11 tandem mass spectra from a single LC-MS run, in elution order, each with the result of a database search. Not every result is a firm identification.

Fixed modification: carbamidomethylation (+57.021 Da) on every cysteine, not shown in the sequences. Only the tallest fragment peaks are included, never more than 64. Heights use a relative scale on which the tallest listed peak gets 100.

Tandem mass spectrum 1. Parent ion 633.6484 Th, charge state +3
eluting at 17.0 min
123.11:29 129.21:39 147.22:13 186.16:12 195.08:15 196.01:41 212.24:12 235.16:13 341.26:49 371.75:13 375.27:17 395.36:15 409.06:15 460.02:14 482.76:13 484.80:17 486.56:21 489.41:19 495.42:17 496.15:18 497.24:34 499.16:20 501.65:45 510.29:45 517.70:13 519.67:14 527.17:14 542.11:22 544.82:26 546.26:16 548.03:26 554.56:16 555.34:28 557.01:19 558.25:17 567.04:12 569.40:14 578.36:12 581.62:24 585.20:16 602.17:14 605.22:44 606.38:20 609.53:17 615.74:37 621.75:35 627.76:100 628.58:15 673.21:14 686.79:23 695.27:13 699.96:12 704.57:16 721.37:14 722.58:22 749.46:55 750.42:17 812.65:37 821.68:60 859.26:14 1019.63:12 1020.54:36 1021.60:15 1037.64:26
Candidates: no confident match
Observed mass: 1897.923 Da

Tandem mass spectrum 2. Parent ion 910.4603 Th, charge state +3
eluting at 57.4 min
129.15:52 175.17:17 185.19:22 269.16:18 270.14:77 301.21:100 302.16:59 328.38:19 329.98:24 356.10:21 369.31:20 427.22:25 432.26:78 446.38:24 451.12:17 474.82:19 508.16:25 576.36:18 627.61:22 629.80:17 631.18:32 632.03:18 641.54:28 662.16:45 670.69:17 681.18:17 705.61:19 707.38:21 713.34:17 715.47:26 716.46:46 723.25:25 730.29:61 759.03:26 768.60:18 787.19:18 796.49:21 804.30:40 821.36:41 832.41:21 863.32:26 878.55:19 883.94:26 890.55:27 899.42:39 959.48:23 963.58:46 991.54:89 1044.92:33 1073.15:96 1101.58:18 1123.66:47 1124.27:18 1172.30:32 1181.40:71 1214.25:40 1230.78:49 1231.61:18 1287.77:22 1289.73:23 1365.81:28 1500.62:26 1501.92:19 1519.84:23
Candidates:
#1 [+43.0058]-IIVDTYGGAAPHGGGAFSGKDPTKVDR - less likely, 30%
Observed mass: 2728.359 Da
Annotation: y_1 +R = 175.17 | y_6 = 715.47 | y_17++ = 863.32 | y_18++ +A = 899.42 | y_21++ +GGA = 991.54 | y_22++ +Y = 1073.15 | y_23++ +T = 1123.66 | y_24++ +D = 1181.40 | y_25++ +V = 1230.78 | b_2 +[+43.0058]-II = 270.14 | b_3 +V = 369.31 | b_3++ = 185.19 | b_11 = 1101.58 | b_15++ = 705.61 | b_6-H2O = 730.29 | a_1 = 129.15

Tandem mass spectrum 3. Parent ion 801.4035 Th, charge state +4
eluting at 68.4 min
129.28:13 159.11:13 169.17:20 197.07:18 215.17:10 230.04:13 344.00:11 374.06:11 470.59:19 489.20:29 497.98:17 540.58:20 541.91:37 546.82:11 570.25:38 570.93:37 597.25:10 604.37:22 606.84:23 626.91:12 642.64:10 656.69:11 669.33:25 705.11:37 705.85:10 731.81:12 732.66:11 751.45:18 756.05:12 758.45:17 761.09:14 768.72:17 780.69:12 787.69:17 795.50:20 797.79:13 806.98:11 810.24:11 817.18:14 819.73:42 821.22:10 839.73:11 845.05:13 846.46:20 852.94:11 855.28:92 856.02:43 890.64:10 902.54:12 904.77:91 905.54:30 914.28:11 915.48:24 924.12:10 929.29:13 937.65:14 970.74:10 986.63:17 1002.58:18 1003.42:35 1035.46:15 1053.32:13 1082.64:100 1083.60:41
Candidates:
#1 MKETAESHLGQPVTQAVITVPAYFN[+0.9840]DAQR - highly likely, 90%
Precursor mass error: +2.6 ppm; Observed mass: 3201.585 Da
Annotation: y_4 = 489.20 | y_5 +N[+0.9840] = 604.37 | y_6 +F = 751.45 | y_9 +PAY = 1082.64 | y_9++ = 541.91 | b_11++ = 606.84 | b_13++ +PV = 705.11 | b_15++ +TQ = 819.73 | b_16++ +A = 855.28 | b_17++ +V = 904.77 | y_7 or b_8 = 914.28 | y_9 13C = 1083.60

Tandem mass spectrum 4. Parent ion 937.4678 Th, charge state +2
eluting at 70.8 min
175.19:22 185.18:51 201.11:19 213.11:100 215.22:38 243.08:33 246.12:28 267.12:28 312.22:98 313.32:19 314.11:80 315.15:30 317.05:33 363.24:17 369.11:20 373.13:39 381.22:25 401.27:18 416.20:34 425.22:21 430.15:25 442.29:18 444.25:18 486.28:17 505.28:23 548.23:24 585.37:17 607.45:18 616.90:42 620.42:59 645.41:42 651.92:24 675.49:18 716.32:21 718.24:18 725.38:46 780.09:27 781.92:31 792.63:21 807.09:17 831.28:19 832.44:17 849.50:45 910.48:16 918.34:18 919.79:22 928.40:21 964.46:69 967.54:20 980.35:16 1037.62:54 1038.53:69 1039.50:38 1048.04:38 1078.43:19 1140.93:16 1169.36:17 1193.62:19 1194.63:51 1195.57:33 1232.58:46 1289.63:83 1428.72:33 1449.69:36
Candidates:
#1 VLVLCGPGNN[+0.9840]GGDGFVAAR - almost certain, 98%
Precursor mass error: +3.1 ppm; Observed mass: 1872.921 Da
Annotation: y_1 +R = 175.19 | y_2 +A = 246.12 | y_3 +A = 317.05 | y_4 +V = 416.20 | y_6 +GF = 620.42 | y_8 +GD = 792.63 | y_9 +G = 849.50 | y_10 +N[+0.9840] = 964.46 | y_11 +N = 1078.43 | y_13 +PG = 1232.58 | y_13++ = 616.90 | y_14 +G = 1289.63 | y_14++ = 645.41 | y_15 +C = 1449.69 | y_15++ = 725.38 | y_16++ +L = 781.92 | b_2 +VL = 213.11 | b_3 +V = 312.22 | b_5 +LC = 585.37 | b_9 = 910.48 | y_7-NH3 = 718.24 | a_2 = 185.18 | b_4 or y_9++ = 425.22 | y_17++ or y_9-H2O = 831.28 | precursor-H2O++ = 928.40

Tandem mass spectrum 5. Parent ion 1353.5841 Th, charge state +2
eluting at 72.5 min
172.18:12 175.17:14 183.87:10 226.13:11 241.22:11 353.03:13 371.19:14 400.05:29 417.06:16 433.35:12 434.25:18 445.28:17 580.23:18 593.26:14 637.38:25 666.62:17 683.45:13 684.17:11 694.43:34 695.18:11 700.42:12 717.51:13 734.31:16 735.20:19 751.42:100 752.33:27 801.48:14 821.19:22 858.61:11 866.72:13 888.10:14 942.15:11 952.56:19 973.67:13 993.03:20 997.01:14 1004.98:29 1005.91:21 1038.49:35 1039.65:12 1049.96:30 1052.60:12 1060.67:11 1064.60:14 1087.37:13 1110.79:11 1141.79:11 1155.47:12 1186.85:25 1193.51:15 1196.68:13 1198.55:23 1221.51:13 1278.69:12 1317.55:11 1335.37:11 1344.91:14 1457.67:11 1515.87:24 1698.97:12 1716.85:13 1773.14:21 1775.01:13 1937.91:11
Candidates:
#1 GGGGSFGYSYGGGSGGGFSASSLGGGFGGGSR via the M+1 peak - about even, 40%
Observed mass: 2705.154 Da (M+1 peak)
Annotation: y_1 +R = 175.17 | y_5 = 433.35 | y_6 +F = 580.23 | y_7 +G = 637.38 | y_8 +G = 694.43 | y_9 +G = 751.42 | y_12 +SSL = 1038.49 | y_14 +SA = 1196.68 | y_17 +GGF = 1457.67 | y_19++ +SG = 801.48 | y_21++ +GG = 858.61 | b_3 +GGG = 172.18 | b_8 = 683.45 | y_9-NH3 = 734.31 | b_6-H2O = 445.28 | y_12 13C = 1039.65

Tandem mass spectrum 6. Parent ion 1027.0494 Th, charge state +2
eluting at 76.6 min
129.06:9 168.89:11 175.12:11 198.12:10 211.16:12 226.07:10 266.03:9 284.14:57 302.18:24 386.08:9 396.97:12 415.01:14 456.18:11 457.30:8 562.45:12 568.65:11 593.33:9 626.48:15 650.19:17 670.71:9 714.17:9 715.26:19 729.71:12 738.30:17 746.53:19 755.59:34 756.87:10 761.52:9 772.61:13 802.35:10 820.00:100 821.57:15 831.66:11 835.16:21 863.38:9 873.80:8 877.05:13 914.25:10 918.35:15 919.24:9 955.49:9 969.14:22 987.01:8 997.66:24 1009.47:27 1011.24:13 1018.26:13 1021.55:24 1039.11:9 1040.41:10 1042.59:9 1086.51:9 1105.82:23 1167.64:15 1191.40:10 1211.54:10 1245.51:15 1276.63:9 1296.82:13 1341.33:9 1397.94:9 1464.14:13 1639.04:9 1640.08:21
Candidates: no reliable match
Observed mass: 2052.084 Da

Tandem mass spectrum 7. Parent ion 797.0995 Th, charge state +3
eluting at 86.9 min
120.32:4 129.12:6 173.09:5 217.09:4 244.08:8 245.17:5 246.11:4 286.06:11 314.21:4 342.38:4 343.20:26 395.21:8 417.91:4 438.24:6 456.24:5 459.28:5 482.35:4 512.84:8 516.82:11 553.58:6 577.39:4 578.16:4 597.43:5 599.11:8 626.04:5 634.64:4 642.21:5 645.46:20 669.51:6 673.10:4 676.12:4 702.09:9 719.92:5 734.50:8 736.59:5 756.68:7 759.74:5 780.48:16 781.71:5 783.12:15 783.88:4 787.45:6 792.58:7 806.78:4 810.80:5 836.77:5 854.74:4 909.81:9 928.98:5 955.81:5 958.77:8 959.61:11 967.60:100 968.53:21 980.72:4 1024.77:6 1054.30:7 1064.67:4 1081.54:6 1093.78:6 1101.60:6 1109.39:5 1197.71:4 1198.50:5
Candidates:
#1 [+43.0058]-ELGLPESFVGRHPFPGPGLAIR - highly likely, 85%
Precursor mass error: +2.7 ppm; Observed mass: 2388.277 Da
Annotation: y_8 = 780.48 | y_16++ = 854.74 | y_18++ +PE = 967.60 | y_18+++ = 645.46 | y_21++ +LGL = 1109.39 | b_1 +[+43.0058]-E = 173.09 | b_2 +L = 286.06 | b_3 +G = 343.20 | b_4 +L = 456.24 | b_18++ = 959.61 | y_18-H2O++ = 958.77 | b_4-H2O = 438.24

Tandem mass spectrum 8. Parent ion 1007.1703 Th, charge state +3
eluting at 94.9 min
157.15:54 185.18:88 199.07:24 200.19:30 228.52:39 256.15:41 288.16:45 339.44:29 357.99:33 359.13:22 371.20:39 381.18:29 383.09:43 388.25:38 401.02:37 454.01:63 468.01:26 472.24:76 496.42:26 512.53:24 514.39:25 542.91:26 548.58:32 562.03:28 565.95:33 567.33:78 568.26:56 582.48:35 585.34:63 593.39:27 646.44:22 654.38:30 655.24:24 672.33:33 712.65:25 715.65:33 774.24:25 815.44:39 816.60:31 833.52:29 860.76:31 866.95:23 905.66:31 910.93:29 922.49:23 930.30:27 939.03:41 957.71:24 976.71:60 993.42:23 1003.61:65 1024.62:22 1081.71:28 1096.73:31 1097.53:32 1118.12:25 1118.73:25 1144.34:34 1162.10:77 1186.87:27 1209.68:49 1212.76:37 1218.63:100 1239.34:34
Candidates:
#1 ALADTIISGGYDITSGGTDN[+0.9840]HLMLVDLQK - more likely than not, 70%
Observed mass: 3018.489 Da
Annotation: y_3 +LQK = 388.25 | y_9 = 1096.73 | y_21++ = 1118.12 | b_2 +AL = 185.18 | b_3 +A = 256.15 | b_4 +D = 371.20 | b_5 +T = 472.24 | b_6 +I = 585.34 | b_24++ = 1209.68 | b_6-H2O = 567.33 | a_2 = 157.15

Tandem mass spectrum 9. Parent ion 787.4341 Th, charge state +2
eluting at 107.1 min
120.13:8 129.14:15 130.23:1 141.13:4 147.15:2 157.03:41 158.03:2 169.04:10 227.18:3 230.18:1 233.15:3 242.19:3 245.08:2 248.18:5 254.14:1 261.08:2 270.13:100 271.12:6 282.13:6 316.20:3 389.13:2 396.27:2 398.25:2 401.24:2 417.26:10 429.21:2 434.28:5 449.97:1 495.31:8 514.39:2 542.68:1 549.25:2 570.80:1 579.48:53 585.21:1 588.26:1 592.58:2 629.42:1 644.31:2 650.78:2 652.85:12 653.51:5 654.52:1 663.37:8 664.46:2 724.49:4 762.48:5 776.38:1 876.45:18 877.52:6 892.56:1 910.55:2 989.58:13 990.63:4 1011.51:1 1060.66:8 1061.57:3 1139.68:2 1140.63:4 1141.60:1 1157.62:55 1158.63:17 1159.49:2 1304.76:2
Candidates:
#1 [+43.0058]-LLFPAINVNDSVTK - highly likely, 85%
Precursor mass error: +1.6 ppm; Observed mass: 1572.854 Da
Annotation: y_1 +K = 147.15 | y_2 +T = 248.18 | y_4 +SV = 434.28 | y_5 +D = 549.25 | y_6 +N = 663.37 | y_7 +V = 762.48 | y_8 +N = 876.45 | y_9 +I = 989.58 | y_9++ = 495.31 | y_10 +A = 1060.66 | y_11 +P = 1157.62 | y_11++ = 579.48 | y_12 +F = 1304.76 | y_12++ = 652.85 | b_1 +[+43.0058]-L = 157.03 | b_2 +L = 270.13 | b_3 +F = 417.26 | a_2 = 242.19 | a_1 or y_1-H2O = 129.14 | F immonium = 120.13 | y_6 13C = 664.46 | y_8 13C = 877.52 | y_9 13C = 990.63 | y_10 13C = 1061.57 | y_11 13C = 1158.63

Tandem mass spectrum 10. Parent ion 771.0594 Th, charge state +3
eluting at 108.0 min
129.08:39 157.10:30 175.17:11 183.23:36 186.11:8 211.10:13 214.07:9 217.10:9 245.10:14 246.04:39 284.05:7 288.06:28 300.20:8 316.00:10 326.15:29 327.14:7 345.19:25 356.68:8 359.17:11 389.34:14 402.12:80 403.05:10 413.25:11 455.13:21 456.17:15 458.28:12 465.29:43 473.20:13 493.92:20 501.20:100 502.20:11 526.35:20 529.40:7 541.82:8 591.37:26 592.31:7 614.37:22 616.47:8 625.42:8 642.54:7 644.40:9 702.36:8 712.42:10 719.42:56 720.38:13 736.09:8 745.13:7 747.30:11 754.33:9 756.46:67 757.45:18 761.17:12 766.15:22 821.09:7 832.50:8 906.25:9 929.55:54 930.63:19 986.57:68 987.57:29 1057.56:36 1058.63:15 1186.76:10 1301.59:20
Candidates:
#1 [+43.0058]-IMNVIGEPIDEAGPIQSDTLR - highly likely, 85%
Precursor mass error: +1.6 ppm; Observed mass: 2310.156 Da
Annotation: y_1 +R = 175.17 | y_3 +TL = 389.34 | y_5 +SD = 591.37 | y_6 +Q = 719.42 | y_7 +I = 832.50 | y_8 +P = 929.55 | y_8++ = 465.29 | y_9 +G = 986.57 | y_9++ = 493.92 | y_10 +A = 1057.56 | y_10++ = 529.40 | y_12 +DE = 1301.59 | y_14++ +PI = 756.46 | y_15++ +E = 821.09 | y_17++ +IG = 906.25 | b_1 +[+43.0058]-I = 157.10 | b_3 +MN = 402.12 | b_4 +V = 501.20 | b_5 +I = 614.37 | y_6-NH3 = 702.36 | y_12-H2O++ = 642.54 | a_1 = 129.08 | b_2 or y_2 = 288.06 | b_3 13C = 403.05 | b_4 13C = 502.20 | y_5 13C = 592.31 | y_6 13C = 720.38 | y_8 13C = 930.63 | y_9 13C = 987.57 | y_10 13C = 1058.63

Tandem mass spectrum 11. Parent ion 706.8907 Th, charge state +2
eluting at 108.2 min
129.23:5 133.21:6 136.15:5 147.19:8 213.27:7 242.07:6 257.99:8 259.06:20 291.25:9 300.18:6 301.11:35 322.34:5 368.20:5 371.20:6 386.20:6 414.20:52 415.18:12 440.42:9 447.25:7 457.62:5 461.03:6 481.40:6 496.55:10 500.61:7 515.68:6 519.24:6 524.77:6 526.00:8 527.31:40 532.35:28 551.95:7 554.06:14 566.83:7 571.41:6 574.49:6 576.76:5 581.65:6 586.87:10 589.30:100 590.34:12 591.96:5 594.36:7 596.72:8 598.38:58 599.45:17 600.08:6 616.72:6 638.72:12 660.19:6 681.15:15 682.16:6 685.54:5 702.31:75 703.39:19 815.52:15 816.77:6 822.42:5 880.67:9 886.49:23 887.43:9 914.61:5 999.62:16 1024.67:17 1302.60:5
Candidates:
#1 [+43.0058]-AGELLALLGPSGSGK - highly likely, 90%
Precursor mass error: -0.2 ppm; Observed mass: 1411.767 Da
Annotation: y_1 +K = 147.19 | y_3 +SG = 291.25 | y_6 +PSG = 532.35 | y_7 +G = 589.30 | y_8 +L = 702.31 | y_9 +L = 815.52 | y_10 +A = 886.49 | y_11 +L = 999.62 | b_3 +[+43.0058]-AGE = 301.11 | b_4 +L = 414.20 | b_5 +L = 527.31 | b_6 +A = 598.38 | y_7-H2O = 571.41 | a_4 = 386.20 | b_4 13C = 415.18 | y_7 13C = 590.34 | b_6 13C = 599.45 | y_8 13C = 703.39 | y_10 13C = 887.43

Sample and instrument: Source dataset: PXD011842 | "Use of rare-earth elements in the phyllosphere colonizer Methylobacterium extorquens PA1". Organism of origin: Methylorubrum extorquens PA1. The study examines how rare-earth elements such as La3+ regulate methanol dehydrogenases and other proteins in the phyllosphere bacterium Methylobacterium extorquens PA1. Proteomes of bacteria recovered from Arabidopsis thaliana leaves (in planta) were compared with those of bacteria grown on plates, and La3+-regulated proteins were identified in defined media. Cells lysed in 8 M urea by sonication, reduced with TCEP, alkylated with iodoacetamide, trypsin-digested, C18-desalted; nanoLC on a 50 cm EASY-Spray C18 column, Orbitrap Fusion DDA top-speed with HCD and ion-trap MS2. Recorded for this sample: strain: PA1; material: bacterial cells. Proteins were proteolysed with trypsin. Spectra were acquired by HCD fragmentation; the instrument was Orbitrap Fusion. Expect fragment mass errors of up to 0.5 m/z.